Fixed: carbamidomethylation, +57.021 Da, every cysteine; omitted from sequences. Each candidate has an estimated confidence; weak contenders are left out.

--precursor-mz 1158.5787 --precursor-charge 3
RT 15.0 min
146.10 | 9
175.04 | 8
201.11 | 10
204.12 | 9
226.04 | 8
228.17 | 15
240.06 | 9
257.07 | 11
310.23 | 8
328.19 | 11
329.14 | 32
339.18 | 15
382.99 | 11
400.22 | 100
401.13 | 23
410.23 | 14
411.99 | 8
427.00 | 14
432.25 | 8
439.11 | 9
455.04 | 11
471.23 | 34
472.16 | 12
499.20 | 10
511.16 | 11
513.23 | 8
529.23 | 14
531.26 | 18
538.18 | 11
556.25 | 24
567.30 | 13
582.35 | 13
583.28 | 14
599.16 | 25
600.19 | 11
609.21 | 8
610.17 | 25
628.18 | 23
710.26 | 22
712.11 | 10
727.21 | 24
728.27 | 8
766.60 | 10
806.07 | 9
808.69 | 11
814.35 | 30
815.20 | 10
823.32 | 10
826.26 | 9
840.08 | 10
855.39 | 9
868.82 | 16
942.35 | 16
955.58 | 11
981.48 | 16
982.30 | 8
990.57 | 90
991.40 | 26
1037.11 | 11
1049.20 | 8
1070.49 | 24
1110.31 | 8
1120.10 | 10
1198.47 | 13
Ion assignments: 175.04 is y1, 400.22 is y3, 471.23 is y4, 599.16 is y5, 727.21 is y6, 814.35 is y7, 942.35 is y8, 1070.49 is y9, 1198.47 is y10, 990.57 is y17²⁺, 201.11 is b2, 329.14 is b3, 556.25 is b5, 710.26 is y6-NH3, 410.23 is b4-H2O, 401.13 is y3 M+1, 472.16 is y4 M+1, 600.19 is y5 M+1, 728.27 is y6 M+1, 815.20 is y7 M+1
Sequence: TVQVQVQAQQQQQPQQQQATQQQSQQAPQR
Reliability: 99%
Close rivals: -
Modified residues: none | Chemical formula: C141H233N51O52 | Calculated monoisotopic mass: 3472.7156 Da | Explained intensity: 51% | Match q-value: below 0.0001 | Species: Drosophila melanogaster | Precursor neutral mass: 3472.714 Da | Order not fixed by the main ion series: T1-V2, V4-Q5, V6-Q13, P14-T20, P28-Q29

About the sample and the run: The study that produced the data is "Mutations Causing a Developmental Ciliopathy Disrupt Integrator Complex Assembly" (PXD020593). Organisms in this study: Drosophila melanogaster and Homo sapiens. Sample conditions: strain: S2. Digestion protease: trypsin. Instrument = Orbitrap Fusion. Fragment tolerance: 0.5 m/z.